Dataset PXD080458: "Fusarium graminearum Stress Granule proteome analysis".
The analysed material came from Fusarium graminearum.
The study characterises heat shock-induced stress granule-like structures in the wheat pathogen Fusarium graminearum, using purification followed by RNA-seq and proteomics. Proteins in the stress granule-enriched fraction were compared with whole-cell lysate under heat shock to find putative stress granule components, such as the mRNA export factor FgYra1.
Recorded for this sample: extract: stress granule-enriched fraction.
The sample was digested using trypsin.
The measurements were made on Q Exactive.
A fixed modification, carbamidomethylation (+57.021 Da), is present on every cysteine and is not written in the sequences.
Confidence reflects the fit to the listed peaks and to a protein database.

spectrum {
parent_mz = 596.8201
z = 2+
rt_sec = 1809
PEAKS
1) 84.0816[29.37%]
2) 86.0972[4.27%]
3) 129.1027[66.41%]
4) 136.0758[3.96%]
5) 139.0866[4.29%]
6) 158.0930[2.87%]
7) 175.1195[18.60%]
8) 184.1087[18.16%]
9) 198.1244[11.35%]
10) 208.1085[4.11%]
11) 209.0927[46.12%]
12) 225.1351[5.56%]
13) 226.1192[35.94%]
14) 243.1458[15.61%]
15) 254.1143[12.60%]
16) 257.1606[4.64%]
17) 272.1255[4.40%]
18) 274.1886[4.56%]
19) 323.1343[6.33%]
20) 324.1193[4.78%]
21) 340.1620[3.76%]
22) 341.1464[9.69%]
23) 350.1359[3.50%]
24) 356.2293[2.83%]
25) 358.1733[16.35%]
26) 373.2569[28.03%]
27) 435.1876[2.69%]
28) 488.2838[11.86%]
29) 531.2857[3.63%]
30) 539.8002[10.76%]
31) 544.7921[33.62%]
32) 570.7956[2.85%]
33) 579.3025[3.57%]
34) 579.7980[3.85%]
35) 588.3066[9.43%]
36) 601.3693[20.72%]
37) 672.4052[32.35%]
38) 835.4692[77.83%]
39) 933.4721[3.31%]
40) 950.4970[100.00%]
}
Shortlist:
#1 NKDYALDVVR (0.99)
Modifications: none | Elemental formula: C52H85N15O17 | Calculated mass: 1191.6248 Da | Precursor error: +0.7 ppm | Cleavages seen: 9 of 9 | Observed mass: 1191.626 Da | Residues the ladder does not order: none
Explained peaks:
84.0816,K-NH3 immonium
86.0972,L/I immonium
136.0758,Y immonium
158.0930,y1-NH3
175.1195,y1
225.1351,b2-H2O
226.1192,b2-NH3
243.1458,b2
257.1606,y2-NH3
274.1886,y2
340.1620,b3-H2O
341.1464,b3-NH3
350.1359,DYA internal
356.2293,y3-NH3
358.1733,b3
373.2569,y3
488.2838,y4
531.2857,y9-NH3²⁺
539.8002,y9²⁺
588.3066,p-NH3²⁺
601.3693,y5
672.4052,y6
835.4692,y7
933.4721,y8-NH3
950.4970,y8